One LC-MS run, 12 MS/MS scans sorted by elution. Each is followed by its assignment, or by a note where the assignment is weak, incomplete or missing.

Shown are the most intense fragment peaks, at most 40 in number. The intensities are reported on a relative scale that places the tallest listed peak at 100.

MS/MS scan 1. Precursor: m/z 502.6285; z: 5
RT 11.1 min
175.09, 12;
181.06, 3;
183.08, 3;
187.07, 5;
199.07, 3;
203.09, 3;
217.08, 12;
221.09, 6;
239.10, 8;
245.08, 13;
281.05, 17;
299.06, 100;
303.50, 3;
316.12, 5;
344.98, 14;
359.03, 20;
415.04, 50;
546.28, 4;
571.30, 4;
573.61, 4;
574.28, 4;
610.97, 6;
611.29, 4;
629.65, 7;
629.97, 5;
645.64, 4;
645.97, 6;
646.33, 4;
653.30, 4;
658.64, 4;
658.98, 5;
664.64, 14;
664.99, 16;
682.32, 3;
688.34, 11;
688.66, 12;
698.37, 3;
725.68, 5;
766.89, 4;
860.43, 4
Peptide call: MADEAGSEADHEGTHSTKRGHAKS
Certainty: high
Competing matches: none in contention
Molecular formula: C99H157N35O40S; Taxon: Homo sapiens
Interpreted peaks:
a2: 175.09
b2: 203.09
y16^3+: 573.61
y18^3+: 645.64
y19^3+: 664.64
y13^2+: 698.37
y14^2+: 766.89

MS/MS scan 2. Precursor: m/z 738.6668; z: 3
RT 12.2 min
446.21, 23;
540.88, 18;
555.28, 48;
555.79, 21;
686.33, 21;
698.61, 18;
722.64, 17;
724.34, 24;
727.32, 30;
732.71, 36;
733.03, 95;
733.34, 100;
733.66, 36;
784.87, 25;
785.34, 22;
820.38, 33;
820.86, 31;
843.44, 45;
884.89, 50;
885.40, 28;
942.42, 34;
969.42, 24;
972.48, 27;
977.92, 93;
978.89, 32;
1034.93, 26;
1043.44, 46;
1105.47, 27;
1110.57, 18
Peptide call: KMADEAGSEADHEGTHSTKRG
Certainty: high
Competing matches: none in contention
Molecular formula: C87H140N30O36S; Taxon: Homo sapiens
Interpreted peaks:
b4: 446.21
y10^2+: 555.28
y15^2+: 784.87
y16^2+: 820.38
y8: 843.44
y17^2+: 884.89
y18^2+: 942.42
y19-NH3^2+: 969.42
y9: 972.48
y19^2+: 977.92
y20-NH3^2+: 1034.93
y20^2+: 1043.44
b11: 1105.47

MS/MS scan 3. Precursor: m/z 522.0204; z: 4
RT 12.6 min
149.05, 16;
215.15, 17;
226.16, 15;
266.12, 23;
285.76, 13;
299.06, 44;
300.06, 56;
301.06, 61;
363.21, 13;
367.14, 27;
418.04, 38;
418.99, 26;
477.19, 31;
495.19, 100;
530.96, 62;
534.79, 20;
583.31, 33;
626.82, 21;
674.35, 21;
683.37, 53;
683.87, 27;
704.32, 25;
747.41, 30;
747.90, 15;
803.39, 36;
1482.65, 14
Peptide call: AGHGGDPKLSPHKVQGRSEAG
Certainty: high
Competing matches: none in contention
Molecular formula: C87H141N31O29; Taxon: Homo sapiens
Interpreted peaks:
b3: 266.12
internal PHK: 363.21
internal HGGD: 367.14
b6-H2O: 477.19
b6: 495.19
y15^3+: 530.96
y10^2+: 534.79
y11^2+: 583.31
y12^2+: 626.82
y13-H2O^2+: 674.35
y13^2+: 683.37
y7: 704.32
y14^2+: 747.41
y8: 803.39

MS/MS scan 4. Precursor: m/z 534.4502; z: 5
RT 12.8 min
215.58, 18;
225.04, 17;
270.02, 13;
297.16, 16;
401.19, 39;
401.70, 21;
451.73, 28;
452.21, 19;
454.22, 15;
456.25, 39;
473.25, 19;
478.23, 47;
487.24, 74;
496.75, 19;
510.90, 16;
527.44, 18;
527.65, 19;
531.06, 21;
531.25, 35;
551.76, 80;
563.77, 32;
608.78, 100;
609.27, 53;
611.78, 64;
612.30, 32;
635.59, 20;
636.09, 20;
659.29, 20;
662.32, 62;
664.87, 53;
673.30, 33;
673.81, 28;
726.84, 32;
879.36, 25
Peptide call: RRMQNDTAENETTEKEEKSESR
Certainty: high
Competing matches: none in contention
Molecular formula: C103H174N36O45S; Taxon: Homo sapiens
Interpreted peaks:
b6^2+: 401.19
b7^2+: 451.73
y4: 478.23
b8^2+: 487.24
y8^2+: 496.75
b9^2+: 551.76
b10^2+: 608.78
y11^2+: 662.32
b11^2+: 673.30
y12^2+: 726.84

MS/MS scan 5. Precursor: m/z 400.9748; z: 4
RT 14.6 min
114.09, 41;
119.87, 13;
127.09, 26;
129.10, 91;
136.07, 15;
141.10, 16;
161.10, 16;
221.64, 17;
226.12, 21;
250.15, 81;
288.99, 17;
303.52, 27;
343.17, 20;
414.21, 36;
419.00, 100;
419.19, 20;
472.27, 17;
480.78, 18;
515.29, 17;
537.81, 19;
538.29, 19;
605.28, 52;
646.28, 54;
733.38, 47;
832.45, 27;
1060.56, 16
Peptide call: GERAINKVKSVRDE
Certainty: very high
Competing matches: none in contention
Molecular formula: C66H117N23O23; Taxon: Homo sapiens
Interpreted peaks:
b3: 343.17
b4: 414.21
y3: 419.19
y12^3+: 472.27
y8^2+: 480.78
y13^3+: 515.29
y9^2+: 537.81
y5: 605.28
y6: 733.38
y7: 832.45

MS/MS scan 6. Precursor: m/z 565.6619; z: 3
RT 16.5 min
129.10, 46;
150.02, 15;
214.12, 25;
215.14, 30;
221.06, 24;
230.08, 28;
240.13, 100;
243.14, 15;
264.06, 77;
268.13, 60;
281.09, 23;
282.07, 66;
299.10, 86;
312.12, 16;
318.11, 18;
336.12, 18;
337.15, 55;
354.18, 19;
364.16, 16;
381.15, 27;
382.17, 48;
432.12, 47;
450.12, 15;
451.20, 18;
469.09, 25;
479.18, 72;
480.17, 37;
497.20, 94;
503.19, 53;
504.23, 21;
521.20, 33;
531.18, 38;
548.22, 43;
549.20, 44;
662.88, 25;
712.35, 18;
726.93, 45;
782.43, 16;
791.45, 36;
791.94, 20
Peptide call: IEKFDKSKLKKTET
Certainty: low
Competing matches: none in contention
Interpreted peaks:
a2: 215.14
b2: 243.14
y11^2+: 662.88
y12^2+: 726.93
y13-H2O^2+: 782.43
y13^2+: 791.45

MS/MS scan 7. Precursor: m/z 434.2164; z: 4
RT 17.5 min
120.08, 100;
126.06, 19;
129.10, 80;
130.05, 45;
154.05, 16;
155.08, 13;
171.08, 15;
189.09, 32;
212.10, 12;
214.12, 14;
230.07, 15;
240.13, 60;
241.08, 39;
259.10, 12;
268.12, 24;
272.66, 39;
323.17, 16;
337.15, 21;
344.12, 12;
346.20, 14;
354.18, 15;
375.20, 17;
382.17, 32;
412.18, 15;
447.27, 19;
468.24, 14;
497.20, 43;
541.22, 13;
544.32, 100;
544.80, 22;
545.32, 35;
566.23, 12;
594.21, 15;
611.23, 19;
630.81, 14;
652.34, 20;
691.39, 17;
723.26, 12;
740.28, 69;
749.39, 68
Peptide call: SEEKGDPNKPSGFRSV
Certainty: high
Competing matches: none in contention
Molecular formula: C73H116N22O27; Taxon: Homo sapiens
Interpreted peaks:
imm(F): 120.08
a2: 189.09
y7^2+: 375.20
y10^2+: 544.80
y12^2+: 630.81
y6: 652.34
y7: 749.39

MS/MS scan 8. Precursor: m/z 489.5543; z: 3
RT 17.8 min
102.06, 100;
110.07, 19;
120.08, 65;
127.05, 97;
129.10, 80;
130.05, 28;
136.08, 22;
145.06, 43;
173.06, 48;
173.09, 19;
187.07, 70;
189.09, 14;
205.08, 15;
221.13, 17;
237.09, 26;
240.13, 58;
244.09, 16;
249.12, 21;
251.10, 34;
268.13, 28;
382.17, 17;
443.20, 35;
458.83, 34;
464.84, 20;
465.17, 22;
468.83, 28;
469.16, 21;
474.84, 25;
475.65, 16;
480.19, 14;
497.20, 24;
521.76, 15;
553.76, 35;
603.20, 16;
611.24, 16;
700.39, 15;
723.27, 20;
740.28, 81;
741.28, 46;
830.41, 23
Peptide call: GDSTFESKSYKM(ox)A
Certainty: high
Competing matches: none in contention
Molecular formula: C62H95N15O24S; Taxon: Homo sapiens
Interpreted peaks:
imm(E): 102.06
imm(F): 120.08
imm(Y): 136.08
a2: 145.06
b2: 173.06
y2-CH4SO: 173.09
y2: 237.09
y9^2+: 553.76
y7: 830.41

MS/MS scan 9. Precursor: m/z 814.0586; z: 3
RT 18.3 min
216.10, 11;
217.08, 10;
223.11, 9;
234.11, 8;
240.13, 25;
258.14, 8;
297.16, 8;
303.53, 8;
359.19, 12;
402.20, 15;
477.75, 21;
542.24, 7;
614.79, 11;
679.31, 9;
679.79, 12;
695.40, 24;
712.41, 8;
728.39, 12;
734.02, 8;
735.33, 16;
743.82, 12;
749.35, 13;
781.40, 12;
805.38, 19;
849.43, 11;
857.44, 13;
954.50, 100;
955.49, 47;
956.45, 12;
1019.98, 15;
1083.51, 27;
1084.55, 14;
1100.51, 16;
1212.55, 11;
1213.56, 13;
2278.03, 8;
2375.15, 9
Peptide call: EKTPKDESANQEEPEARVPAQS
Certainty: high
Competing matches: none in contention
Molecular formula: C100H162N30O41; Taxon: Homo sapiens
Interpreted peaks:
y2-H2O: 216.10
y2-NH3: 217.08
y2: 234.11
b2-H2O: 240.13
b2: 258.14
b3: 359.19
y4: 402.20
y9^2+: 477.75
b11^2+: 614.79
b12^2+: 679.31
y7: 728.39
b13-NH3^2+: 735.33
b13^2+: 743.82
y8: 857.44
y9: 954.50
b18^2+: 1019.98
b10-NH3: 1083.51
b10: 1100.51

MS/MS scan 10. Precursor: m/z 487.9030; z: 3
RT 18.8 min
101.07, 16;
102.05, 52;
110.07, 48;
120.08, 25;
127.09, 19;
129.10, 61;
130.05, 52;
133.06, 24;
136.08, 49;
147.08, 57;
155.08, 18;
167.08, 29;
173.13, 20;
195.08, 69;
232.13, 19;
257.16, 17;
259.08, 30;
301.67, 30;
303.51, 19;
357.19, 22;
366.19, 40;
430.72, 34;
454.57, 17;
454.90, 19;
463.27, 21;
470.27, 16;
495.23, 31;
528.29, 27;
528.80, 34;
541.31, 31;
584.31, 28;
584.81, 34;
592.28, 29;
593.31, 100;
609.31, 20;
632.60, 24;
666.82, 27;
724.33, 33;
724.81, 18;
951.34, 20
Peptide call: EM(ox)EMRQLQRGPA
Certainty: high
Competing matches: none in contention
Molecular formula: C58H100N20O20S2; Taxon: Homo sapiens
Interpreted peaks:
imm(Q): 101.07
a1: 102.05
b2-H2O: 259.08
y8^2+: 463.27
y5: 528.29
y9^2+: 528.80
y10-H2O^2+: 584.31
y10-NH3^2+: 584.81
y10^2+: 593.31
y11^2+: 666.82

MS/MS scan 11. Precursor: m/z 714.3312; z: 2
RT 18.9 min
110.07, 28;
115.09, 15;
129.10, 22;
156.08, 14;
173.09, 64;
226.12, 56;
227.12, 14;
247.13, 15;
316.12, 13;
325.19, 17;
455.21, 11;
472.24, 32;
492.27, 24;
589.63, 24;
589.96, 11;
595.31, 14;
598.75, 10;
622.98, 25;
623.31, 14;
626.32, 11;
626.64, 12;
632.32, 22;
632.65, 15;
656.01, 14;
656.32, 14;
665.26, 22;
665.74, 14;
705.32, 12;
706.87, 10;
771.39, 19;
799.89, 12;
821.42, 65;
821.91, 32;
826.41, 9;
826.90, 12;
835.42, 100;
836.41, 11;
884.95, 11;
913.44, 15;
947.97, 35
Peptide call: EDAAQAEKFQHPG
Certainty: high
Competing matches: none in contention
Molecular formula: C61H90N18O22; Taxon: Homo sapiens
Interpreted peaks:
imm(H): 110.07
y2: 173.09
b3: 316.12
precursor-H2O^2+: 705.32
y8: 913.44

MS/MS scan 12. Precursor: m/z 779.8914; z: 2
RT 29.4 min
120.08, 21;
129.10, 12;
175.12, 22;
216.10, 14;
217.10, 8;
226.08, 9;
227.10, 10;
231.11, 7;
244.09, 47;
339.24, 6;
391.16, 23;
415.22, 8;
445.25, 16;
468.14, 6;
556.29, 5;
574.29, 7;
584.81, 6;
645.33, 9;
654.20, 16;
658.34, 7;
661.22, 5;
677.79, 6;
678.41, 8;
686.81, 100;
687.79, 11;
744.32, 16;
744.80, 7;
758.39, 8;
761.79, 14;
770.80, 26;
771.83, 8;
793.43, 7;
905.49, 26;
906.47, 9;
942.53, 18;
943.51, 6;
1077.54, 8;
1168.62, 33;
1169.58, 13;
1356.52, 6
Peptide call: NEFPEPIKLDKND
Certainty: high
Competing matches: none in contention
Molecular formula: C69H107N17O24; Taxon: Homo sapiens
Interpreted peaks:
imm(F): 120.08
a2: 216.10
b2-H2O: 226.08
b2: 244.09
internal PIK: 339.24
b3: 391.16
y10^2+: 584.81
y11^2+: 658.34
y8: 942.53
y10: 1168.62

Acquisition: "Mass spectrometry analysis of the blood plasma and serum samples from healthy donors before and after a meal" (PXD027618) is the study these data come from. Sample: Homo sapiens. Experimental condition: material: blood serum; clinical group: healthy; extract: endogenous peptides (below 10 kDa ultrafiltrate, C18 desalted). Note that the peptides were measured with no protease digestion. The experiment used Q Exactive HF as its mass spectrometer.